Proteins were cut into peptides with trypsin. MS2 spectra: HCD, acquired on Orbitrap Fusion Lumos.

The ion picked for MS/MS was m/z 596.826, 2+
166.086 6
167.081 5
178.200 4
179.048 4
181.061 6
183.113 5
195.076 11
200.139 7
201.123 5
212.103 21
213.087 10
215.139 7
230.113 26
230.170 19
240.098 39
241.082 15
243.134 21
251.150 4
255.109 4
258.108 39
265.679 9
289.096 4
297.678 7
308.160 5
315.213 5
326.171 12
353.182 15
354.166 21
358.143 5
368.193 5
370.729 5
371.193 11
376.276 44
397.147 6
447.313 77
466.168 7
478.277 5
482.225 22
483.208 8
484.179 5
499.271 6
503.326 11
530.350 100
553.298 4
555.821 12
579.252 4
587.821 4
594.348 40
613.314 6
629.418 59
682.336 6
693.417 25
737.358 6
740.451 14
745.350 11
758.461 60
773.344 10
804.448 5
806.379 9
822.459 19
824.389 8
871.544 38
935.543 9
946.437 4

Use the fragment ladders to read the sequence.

Taking the precursor at m/z 596.826 with its charge of 2+, we get a neutral mass of 1191.637 Da.

y ions read from the C-terminal end; the starting point is water plus a proton (19.018):
y1 376.276: +357.258 = K(+229.16)
y2 447.313: +71.037 = A
y3 594.348: +147.035 = M(+15.99)
y4 693.417: +99.069 = V
y5 822.459: +129.042 = E
y6 935.543: +113.084 = L/I
Delta mass, final y ion to intact peptide (MH+): 257.10 = possibly A + W, or C(+57.02) + P, or E + Q (order not shown)

b ions read from the N-terminal end; the starting point is a proton (1.007):
b2 258.108: +257.101 = possibly A + W, or C(+57.02) + P, or E + Q (order not shown)
b3 371.193: +113.085 = L/I

From these steps alone: <gap 257.101>LEVM(ox)AK(tmt). Read L as L or I.

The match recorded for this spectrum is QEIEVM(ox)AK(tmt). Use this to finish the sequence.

257.101 = QE (calculated 257.101)
Peptide mass: 1191.637 Da (calculated).

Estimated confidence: 0.99
Annotation: y3-CH4SO at 530.350 | y2 at 447.313 | y5-CH4SO at 758.461 | y4-CH4SO at 629.418 | y1 at 376.276 | y3 at 594.348 | b2 at 258.108 | b2-H2O at 240.098 | y6-CH4SO at 871.544 | a2 at 230.113 | y4 at 693.417 | b4-H2O at 482.225 | b3-NH3 at 354.166 | EI internal at 243.134 | y5 at 822.459 | intact tag at 230.170 | b2-NH3 at 241.082 | b3-H2O at 353.182 | b3 at 371.193 | y6 at 935.543 | b4-NH3 at 483.208 | EI-CO internal at 215.139 | b6-CH4SO at 682.336 | y5-H2O at 804.448 | p-H2O(2+) at 587.821